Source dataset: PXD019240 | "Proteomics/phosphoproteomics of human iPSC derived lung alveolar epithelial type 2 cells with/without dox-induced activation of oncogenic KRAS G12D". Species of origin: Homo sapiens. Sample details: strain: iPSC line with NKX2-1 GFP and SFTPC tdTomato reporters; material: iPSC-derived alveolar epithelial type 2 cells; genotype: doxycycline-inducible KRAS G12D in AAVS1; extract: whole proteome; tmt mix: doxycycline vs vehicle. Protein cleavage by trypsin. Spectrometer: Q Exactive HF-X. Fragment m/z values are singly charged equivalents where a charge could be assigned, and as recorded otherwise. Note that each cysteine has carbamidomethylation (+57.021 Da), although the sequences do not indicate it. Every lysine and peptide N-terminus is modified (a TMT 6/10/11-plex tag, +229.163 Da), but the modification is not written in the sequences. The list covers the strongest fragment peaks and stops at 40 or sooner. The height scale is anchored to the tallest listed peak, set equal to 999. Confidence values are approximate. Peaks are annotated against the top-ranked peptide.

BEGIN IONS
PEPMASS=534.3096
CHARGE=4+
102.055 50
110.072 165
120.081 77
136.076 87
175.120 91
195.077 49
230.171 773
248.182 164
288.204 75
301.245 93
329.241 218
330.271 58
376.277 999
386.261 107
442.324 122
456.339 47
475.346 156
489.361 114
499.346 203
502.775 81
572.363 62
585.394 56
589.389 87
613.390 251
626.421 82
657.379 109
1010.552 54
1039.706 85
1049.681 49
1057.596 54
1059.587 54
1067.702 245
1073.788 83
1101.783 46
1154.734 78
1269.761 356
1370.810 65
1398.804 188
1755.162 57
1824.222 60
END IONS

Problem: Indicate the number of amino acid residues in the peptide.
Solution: 13 amino acid residues.

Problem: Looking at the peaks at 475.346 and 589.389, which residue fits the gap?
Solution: The spacing comes out at 114.043. That corresponds to asparagine (N), residue mass 114.043.

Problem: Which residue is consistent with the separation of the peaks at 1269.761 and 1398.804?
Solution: The spacing of 129.043 matches glutamate (E), whose residue mass is 129.043.

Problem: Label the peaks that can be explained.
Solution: y1+ = 376.277; y2+ = 475.346; y3+ = 589.389; b1+ = 329.241; b2+ = 442.324; b3+ = 499.346; b4+ = 613.390; b6+ = 1067.702; b7+ = 1154.734; b8+ = 1269.761; b9+ = 1398.804; y3-NH3+ = 572.363; a1+ = 301.245; a4+ = 585.394; a6+ = 1039.706; a9+ = 1370.810; internal-PKSD = 657.379; immonium E = 102.055; cleaved tag = 230.171

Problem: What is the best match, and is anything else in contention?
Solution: VLGNPKSDEM[+15.9949]NVK
Match confidence: 99%
Close rivals: none

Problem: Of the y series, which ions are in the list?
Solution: y1, y2 and y3.

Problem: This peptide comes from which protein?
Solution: Myosin light polypeptide 6 (MYL6, P60660), residues 51 to 63.

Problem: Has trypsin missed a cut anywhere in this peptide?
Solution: 1 in total, after K6.

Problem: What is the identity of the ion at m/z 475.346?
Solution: mz=475.346; ion=y2+; description=the last 2 residues (VK), charge 1+